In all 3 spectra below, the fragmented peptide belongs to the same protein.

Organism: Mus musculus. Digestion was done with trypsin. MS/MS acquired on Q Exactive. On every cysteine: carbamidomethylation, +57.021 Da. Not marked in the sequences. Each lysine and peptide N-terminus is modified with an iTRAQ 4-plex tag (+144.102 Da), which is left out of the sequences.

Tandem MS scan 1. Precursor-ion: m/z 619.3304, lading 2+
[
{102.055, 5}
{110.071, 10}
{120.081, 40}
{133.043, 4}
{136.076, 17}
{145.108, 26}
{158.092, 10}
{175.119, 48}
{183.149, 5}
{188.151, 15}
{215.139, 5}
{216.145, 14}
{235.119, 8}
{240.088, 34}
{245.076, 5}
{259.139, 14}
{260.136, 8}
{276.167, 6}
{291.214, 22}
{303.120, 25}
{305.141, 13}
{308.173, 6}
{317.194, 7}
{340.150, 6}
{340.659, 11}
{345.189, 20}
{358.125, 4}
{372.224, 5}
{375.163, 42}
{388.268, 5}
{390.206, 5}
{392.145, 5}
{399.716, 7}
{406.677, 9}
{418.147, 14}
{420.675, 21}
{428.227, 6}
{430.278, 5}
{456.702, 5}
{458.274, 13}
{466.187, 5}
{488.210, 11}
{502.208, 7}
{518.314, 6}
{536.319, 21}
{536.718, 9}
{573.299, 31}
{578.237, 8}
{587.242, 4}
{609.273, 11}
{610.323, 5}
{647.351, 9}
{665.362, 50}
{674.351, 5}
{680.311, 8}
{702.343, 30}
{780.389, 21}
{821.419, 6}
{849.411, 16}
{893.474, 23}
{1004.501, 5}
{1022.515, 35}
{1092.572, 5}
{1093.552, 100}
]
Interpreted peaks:
m/z 175.119: y1
m/z 276.167: y2
m/z 536.319: y4
m/z 665.362: y5
m/z 780.389: y6
m/z 893.474: y7
m/z 1022.515: y8
m/z 216.145: b1
m/z 345.189: b2
m/z 458.274: b3
m/z 573.299: b4
m/z 702.343: b5
m/z 849.411: b6
m/z 158.092: y1-NH3
m/z 259.139: y2-NH3
m/z 372.224: y3-NH3
m/z 518.314: y4-H2O
m/z 647.351: y5-H2O
m/z 1004.501: y8-H2O
m/z 188.151: a1
m/z 317.194: a2
m/z 430.278: a3
m/z 674.351: a5
m/z 821.419: a6
m/z 610.323: parent-H2O++
m/z 215.139: internal-LT
m/z 245.076: internal-N(deam)E
m/z 392.145: internal-N(deam)EF
m/z 102.055: imm(E)
m/z 120.081: imm(F)
m/z 145.108: cleaved tag
Ranking: {"AELN(deam)EFLTR": "99%"}

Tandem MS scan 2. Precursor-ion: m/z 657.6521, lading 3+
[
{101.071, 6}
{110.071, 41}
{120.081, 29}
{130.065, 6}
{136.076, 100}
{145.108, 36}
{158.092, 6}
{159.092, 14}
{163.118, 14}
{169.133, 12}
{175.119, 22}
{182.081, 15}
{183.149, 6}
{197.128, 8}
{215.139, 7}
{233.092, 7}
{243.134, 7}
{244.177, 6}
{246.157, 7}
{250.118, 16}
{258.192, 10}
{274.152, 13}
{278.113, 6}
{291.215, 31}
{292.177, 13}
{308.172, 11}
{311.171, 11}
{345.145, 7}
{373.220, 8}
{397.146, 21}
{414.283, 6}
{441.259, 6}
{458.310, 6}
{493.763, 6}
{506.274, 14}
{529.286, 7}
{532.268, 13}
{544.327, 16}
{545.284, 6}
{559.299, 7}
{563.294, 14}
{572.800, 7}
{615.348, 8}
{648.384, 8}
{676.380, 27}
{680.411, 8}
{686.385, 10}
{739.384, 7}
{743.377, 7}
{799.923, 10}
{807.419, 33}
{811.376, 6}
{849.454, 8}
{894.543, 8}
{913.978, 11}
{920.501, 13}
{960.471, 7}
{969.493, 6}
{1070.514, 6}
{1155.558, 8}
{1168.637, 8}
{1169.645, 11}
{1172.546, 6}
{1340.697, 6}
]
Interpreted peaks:
m/z 182.081: y1
m/z 345.145: y2
m/z 292.177: b1
m/z 506.274: b3
m/z 563.294: b4
m/z 676.380: b5
m/z 807.419: b6
m/z 920.501: b7
m/z 529.286: b8++
m/z 572.800: b9++
m/z 545.284: b4-H2O
m/z 648.384: a5
m/z 311.171: internal-PVN
m/z 397.146: internal-HSGD
m/z 110.071: imm(H)
m/z 120.081: imm(F)
m/z 136.076: imm(Y)
m/z 145.108: cleaved tag
Ranking: {"FVDGLMIHSGDPVNYY": "99%"}

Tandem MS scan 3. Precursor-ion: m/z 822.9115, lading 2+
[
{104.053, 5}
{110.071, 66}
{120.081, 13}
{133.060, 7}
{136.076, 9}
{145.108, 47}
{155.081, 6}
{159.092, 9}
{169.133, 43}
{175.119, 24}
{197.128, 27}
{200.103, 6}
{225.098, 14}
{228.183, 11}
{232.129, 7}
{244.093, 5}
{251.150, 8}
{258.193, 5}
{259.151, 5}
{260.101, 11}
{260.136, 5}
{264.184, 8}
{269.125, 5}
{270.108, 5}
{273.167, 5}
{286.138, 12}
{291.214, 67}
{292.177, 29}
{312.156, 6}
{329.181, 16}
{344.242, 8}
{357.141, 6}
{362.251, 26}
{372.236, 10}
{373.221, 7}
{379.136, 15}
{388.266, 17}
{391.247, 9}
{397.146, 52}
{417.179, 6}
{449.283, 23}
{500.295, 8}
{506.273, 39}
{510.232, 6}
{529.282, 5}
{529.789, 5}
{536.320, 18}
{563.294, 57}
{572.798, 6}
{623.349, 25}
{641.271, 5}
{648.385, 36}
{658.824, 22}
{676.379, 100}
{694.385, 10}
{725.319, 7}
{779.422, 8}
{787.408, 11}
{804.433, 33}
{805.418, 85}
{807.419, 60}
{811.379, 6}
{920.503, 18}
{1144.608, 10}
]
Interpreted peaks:
m/z 133.060: y1
m/z 232.129: y2
m/z 329.181: y3
m/z 725.319: y7
m/z 292.177: b1
m/z 391.247: b2
m/z 506.273: b3
m/z 563.294: b4
m/z 676.379: b5
m/z 807.419: b6
m/z 920.503: b7
m/z 529.282: b8++
m/z 572.798: b9++
m/z 658.824: b11++
m/z 312.156: y3-NH3
m/z 264.184: a1
m/z 648.385: a5
m/z 779.422: a6
m/z 270.108: internal-GDP
m/z 286.138: internal-DGL
m/z 357.141: internal-SGDP
m/z 397.146: internal-HSGD
m/z 417.179: internal-DGLM
m/z 104.053: imm(M)
m/z 110.071: imm(H)
m/z 120.081: imm(F)
m/z 145.108: cleaved tag
Ranking: {"FVDGLMIHSGDPVN": "99%"}

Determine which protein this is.
Small ribosomal subunit protein uS3 (Rps3, P62908).

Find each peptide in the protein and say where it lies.
AELNEFLTR (19-27), FVDGLMIHSGDPVN (152-165), FVDGLMIHSGDPVNYY (152-167).

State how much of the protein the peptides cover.
That is 25 of 243 residues, so 10%.